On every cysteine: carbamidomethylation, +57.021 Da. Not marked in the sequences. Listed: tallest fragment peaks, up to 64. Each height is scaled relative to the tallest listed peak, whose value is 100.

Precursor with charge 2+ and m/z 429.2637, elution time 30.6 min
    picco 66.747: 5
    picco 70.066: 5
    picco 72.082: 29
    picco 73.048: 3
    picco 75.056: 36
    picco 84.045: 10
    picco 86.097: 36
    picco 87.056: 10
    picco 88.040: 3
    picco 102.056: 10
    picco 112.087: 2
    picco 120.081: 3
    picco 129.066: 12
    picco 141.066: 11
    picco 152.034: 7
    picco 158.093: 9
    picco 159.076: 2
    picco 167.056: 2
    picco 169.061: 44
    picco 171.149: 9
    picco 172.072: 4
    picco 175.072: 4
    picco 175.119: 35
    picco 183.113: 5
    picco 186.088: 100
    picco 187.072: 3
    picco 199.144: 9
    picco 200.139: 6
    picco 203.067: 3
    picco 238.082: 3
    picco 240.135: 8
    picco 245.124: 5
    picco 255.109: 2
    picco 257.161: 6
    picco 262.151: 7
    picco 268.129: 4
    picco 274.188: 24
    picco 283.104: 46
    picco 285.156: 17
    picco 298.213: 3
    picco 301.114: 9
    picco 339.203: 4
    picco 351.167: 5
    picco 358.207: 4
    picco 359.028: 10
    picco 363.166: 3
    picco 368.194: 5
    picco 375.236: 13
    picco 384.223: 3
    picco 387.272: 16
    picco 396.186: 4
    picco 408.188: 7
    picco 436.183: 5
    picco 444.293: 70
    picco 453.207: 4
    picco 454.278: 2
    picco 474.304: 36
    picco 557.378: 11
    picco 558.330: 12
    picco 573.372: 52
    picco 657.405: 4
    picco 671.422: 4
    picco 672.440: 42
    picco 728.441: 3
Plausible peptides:
* GQVVVLSR, 99%
Elemental formula: C37H68N12O11; Precursor mass error: -0.2 ppm; Bonds covered: 6 of 7; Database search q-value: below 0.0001; Source protein: Outer membrane protein assembly factor BamE domain-containing protein (Pden_1894, A1B395); Taxon: Paracoccus denitrificans; Measured neutral mass: 856.513 Da
What each peak is: y1 at 175.119 | y2 at 262.151 | y3 at 375.236 | y4 at 474.304 | y5 at 573.372 | y6 at 672.440 | b2 at 186.088 | b3 at 285.156 | b4 at 384.223 | y2-NH3 at 245.124 | y3-NH3 at 358.207 | b2-NH3 at 169.061 | b3-NH3 at 268.129 | a2 at 158.093 | a3 at 257.161 | VV-CO internal at 171.149 | VV internal at 199.144 | VVV internal at 298.213 | imm(V) at 72.082 | imm(Q-NH3) at 84.045 | imm(L/I) at 86.097 | imm(R-NH3) at 112.087
Probable second peptide in the scan: EGNLGIVR (2+, m/z 429.25): b2 at 187.072 | y2 at 274.188 | b3 at 301.114 | y3 at 387.272 | y4 at 444.293 | y5 at 557.378 | y6 at 671.422 | y7 at 728.441

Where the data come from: Derived from Paracoccus denitrificans PD1222. Sample details: strain: PD1222; material: cells; time: mid-exponential phase; extract: SDS lysate, tryptic peptides (SP3). Enzyme: trypsin. The data come from Q Exactive.